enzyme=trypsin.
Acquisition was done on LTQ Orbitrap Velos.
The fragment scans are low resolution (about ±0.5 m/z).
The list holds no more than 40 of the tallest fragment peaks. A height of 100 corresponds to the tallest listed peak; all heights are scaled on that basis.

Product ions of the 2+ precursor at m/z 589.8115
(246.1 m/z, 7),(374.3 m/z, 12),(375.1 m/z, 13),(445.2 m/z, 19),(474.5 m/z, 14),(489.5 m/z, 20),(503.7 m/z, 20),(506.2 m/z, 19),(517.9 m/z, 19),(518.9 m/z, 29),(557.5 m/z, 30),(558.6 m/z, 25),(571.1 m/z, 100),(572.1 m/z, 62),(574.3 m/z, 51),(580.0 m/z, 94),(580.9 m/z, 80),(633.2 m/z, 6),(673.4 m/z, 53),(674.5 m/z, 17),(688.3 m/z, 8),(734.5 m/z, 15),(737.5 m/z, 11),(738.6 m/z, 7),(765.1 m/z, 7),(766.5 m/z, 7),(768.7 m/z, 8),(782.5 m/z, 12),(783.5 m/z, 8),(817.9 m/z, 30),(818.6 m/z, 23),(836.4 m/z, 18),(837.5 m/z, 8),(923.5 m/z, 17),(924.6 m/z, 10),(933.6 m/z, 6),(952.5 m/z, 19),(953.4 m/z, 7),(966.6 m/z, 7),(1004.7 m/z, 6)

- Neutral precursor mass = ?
  The value is 1177.608 Da, the product of (m/z − 1.00728) and 2.

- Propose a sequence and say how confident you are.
  AALSYVEAQAR
Match probability: 99%

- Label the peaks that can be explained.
  246.1: y2; 374.3: y3; 445.2: y4; 506.2: b5; 518.9: y9++; 574.3: y5; 673.4: y6; 674.5: y6 iso1; 734.5: b7; 836.4: y7; 837.5: y7 iso1; 923.5: y8; 924.6: y8 iso1; 933.6: b9; 1004.7: b10

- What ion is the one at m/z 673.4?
  The peak at m/z 673.4 belongs to y6, i.e. the last 6 residues (VEAQAR), charge 1+.

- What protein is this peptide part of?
  Uncharacterized protein (POPTR_007G059100, U5GA84, Populus trichocarpa), residues 590 to 600; the same sequence is also encoded elsewhere (other genes: 2).

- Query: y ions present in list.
  y2, y3, y4, y5, y6, y7, y8 and y9.

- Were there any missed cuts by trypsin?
  There are none.